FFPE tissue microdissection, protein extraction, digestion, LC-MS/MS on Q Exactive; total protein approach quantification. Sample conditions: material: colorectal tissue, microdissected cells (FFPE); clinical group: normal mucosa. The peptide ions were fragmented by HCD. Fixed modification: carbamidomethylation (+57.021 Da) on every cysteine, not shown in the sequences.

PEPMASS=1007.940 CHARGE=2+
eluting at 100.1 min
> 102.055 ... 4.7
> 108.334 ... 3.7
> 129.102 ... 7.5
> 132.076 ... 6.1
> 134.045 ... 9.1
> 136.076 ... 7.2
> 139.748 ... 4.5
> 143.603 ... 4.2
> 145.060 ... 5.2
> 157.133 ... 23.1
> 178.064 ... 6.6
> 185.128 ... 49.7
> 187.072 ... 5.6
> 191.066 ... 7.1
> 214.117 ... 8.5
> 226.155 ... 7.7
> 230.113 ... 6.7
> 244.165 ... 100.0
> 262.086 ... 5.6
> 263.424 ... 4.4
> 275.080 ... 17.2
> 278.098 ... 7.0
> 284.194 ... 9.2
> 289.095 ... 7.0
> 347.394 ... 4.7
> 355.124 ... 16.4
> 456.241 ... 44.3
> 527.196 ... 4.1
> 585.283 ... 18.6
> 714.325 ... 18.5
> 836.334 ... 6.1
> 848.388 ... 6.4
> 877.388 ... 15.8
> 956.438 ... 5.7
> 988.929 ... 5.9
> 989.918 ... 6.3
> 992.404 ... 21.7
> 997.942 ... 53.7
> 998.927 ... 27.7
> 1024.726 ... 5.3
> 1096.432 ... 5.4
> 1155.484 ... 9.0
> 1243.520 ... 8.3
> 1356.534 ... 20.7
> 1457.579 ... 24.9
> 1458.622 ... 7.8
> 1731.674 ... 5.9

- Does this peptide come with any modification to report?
  No.

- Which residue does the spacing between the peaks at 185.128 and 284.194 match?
  Gap of 99.066 observed, consistent with residue mass 99.068 for valine (V).

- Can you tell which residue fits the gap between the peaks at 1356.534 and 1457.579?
  Peak-to-peak difference 101.045; matches threonine (T), residue mass 101.048.

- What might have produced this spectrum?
  #1 ALVNCTNSYDYEEPDPK | very strong

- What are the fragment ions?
  y2+ = 244.165 | y4+ = 456.241 | y5+ = 585.283 | y6+ = 714.325 | y7+ = 877.388 | y8+ = 992.404 | y9+ = 1155.484 | y11+ = 1356.534 | y12+ = 1457.579 | y14+ = 1731.674 | b2+ = 185.128 | b3+ = 284.194 | y1-H2O+ = 129.102 | y2-H2O+ = 226.155 | a2+ = 157.133 | precursor-H2O++ = 998.927 | internal VN = 214.117 | internal CT = 262.086 | internal NC = 275.080 | imm(E) = 102.055 | imm(Y) = 136.076

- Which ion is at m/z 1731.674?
  Identity of m/z 1731.674: y14+ - the last 14 residues (NCTNSYDYEEPDPK), charge 1+.

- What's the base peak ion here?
  At m/z 244.165: y2+, corresponding to the last 2 residues (PK), charge 1+.